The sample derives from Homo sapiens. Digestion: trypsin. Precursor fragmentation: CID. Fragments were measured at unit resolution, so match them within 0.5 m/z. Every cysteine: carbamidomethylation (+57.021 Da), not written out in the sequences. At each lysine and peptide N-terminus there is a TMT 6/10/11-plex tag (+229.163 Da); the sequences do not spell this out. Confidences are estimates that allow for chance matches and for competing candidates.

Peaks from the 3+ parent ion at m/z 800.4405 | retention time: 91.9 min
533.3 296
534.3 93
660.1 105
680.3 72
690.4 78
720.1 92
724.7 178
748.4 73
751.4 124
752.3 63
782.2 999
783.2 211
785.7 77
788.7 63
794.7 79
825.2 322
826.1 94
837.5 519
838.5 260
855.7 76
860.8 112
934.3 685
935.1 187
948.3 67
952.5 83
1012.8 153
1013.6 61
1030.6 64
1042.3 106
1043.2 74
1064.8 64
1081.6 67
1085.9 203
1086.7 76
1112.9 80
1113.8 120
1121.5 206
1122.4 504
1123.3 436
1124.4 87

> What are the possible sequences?
STDFAPIKEDFGQEK, probability 0.99

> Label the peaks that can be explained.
{"690.4": "y4", "837.5": "y5", "952.5": "y6", "1081.6": "y7", "720.1": "y8^2", "825.2": "y10^2", "860.8": "y11^2", "934.3": "y12^2", "1042.3": "y14^2", "533.3": "b3", "680.3": "b4", "751.4": "b5", "660.1": "b8^2", "724.7": "b9^2", "782.2": "b10^2", "855.7": "b11^2", "948.3": "b13^2", "1012.8": "b14^2", "794.7": "precursor-H2O^3", "534.3": "b3 isotope", "752.3": "b5 isotope", "838.5": "y5 isotope"}